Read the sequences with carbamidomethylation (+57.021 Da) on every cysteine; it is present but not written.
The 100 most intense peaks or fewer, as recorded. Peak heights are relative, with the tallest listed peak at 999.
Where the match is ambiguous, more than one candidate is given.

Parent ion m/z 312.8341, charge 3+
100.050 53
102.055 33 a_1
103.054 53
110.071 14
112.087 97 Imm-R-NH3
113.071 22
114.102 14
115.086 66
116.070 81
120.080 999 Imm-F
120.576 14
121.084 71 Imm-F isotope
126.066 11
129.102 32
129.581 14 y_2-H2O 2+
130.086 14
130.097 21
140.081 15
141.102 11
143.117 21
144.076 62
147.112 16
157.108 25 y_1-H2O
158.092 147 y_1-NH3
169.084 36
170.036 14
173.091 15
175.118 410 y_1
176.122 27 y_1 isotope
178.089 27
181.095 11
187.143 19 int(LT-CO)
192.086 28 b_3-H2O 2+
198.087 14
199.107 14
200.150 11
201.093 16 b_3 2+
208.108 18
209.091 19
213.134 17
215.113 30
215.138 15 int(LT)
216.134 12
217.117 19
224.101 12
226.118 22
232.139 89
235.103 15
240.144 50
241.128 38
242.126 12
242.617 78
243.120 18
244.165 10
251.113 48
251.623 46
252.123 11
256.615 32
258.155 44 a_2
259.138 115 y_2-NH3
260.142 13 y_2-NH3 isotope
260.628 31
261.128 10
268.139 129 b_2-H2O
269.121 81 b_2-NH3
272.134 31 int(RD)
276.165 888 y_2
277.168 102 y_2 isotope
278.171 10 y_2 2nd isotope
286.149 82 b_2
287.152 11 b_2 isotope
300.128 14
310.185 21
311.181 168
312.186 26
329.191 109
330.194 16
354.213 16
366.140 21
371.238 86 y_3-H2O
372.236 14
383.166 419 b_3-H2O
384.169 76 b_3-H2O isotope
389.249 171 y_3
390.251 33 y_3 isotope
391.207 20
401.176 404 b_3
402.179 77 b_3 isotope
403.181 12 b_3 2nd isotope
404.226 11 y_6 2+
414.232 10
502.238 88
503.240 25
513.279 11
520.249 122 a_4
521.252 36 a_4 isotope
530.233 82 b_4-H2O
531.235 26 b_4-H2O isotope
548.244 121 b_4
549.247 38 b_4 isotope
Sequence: ERDFLTR [99%]
Modifications: none
Error: -2.1 ppm
Explained intensity: 73%
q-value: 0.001
Order not fixed by the main ion series: none

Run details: Proteolysis: trypsin. Which instrument and fragmentation? Q Exactive HF and HCD.